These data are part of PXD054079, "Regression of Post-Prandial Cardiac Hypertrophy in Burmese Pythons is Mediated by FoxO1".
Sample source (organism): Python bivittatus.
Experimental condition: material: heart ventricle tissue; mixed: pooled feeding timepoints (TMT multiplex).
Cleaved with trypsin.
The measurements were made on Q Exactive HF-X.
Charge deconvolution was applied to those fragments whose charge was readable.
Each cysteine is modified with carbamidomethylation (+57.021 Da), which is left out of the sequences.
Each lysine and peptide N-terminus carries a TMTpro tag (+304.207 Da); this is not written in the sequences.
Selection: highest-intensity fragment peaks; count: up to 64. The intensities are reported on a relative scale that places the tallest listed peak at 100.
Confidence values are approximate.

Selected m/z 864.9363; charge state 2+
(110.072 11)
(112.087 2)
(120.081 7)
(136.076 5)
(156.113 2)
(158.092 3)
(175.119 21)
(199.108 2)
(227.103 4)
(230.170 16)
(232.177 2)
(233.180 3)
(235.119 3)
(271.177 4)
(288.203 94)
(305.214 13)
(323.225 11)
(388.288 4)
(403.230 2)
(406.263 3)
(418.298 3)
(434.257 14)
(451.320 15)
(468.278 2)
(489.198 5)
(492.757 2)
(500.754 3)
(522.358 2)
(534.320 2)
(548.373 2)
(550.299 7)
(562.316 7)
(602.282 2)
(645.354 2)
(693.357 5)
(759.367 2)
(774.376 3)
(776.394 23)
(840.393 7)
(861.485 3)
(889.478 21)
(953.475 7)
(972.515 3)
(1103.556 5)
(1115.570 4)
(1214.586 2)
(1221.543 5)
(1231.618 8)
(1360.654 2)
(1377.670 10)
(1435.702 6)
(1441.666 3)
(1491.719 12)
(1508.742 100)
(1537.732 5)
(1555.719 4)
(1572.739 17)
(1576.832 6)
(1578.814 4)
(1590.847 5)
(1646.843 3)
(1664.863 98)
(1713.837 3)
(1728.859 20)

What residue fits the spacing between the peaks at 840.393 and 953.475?
A difference of 113.082 is observed; it matches leucine or isoleucine (L/I), residue mass 113.084.

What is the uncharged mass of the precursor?
Result 1727.858 Da; calc: (m/z − 1.00728) × 2.

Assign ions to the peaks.
288.203: y2, 776.394: y6, 889.478: y7, 175.119: y1, 1728.859: parent, 434.257: b1, 305.214: cleaved tag, 1377.670: b9-CH4SO, 1231.618: y10-CH4SO, 550.299: y4, 120.081: F immonium, 562.316: b2, 840.393: b4, 953.475: b5, 693.357: b3, 1537.732: b10-NH3, 489.198: internal-PEFD, 1103.556: y9-CH4SO, 271.177: y2-NH3, 1115.570: b7-CH4SO, 406.263: a1, 1441.666: b9, 972.515: y8-CH4SO, 158.092: y1-NH3, 534.320: a2, 112.087: R-NH3 immonium, 602.282: internal-PEFDL, 403.230: y3, 759.367: y6-NH3

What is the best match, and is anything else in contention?
EQMM(ox)LPEFDLR
Probability: 0.95
Other possibilities: none close

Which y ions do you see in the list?
y1, y2, y3, y4, y6 and y7.

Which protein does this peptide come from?
Titin (TTN, A0A9F5I8Y1), residues 20352 to 20362.

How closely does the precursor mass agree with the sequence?
Error +1.9 ppm vs. calculated m/z 864.9346.

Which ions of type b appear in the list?
b1, b2, b3, b4, b5 and b9.